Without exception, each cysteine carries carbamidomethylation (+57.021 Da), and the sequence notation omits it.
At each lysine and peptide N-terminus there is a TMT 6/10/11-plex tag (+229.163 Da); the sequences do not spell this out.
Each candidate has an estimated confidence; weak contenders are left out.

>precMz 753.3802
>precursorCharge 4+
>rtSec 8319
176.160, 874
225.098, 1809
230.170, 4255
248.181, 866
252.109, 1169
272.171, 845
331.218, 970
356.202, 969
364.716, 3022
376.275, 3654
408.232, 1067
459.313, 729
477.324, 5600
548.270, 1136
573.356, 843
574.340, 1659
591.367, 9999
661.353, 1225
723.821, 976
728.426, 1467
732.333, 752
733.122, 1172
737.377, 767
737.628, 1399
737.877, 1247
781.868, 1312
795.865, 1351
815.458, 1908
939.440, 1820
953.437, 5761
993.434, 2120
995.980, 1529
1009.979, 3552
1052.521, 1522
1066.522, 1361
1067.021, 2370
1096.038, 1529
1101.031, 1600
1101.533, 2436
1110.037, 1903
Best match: TCGLCGDFNGM(ox)PVVSELLSHNTK
Match probability: 90%
Runners-up: none
Modified residues: oxidation on M11; Molecular formula: C122[13C]8H210N32[15N]2O41S3; Precursor error: +5.1 ppm; Explained intensity: 58%; Cleavages seen: 9 of 22; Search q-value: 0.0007; Protein: Mucin-5AC (MUC5AC, P98088); Organism: Homo sapiens; Neutral mass: 3009.492 Da; Order taken from the database: C2-G3, C5-D7, F8-L18
Explained peaks: 225.10: int. SH | 230.17: intact tag | 252.11: int. HN | 331.22: b1+ | 356.20: y4-NH3++ | 364.72: y4++ | 376.28: y1+ | 408.23: y5++ | 459.31: y2-H2O+ | 477.32: y2+ | 548.27: b3+ | 573.36: y3-H2O+ | 574.34: y3-NH3+ | 591.37: y3+ | 661.35: b4+ | 728.43: y4+ | 737.38: precursor-CH4SO++++ | 737.63: precursor-CH4SO++++ iso1 | 737.88: precursor-CH4SO++++ iso2 | 815.46: y5+ | 993.43: b7+

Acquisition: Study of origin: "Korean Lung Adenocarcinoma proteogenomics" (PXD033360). Sample species: Homo sapiens. The sample: material: lung tissue; clinical group: never-smoker lung adenocarcinoma without EGFR or ALK alteration; extract: tryptic peptides, high-pH reversed-phase fraction, global proteome; fraction: 3. The digestion used trypsin. Data were collected with HCD fragmentation on Q Exactive.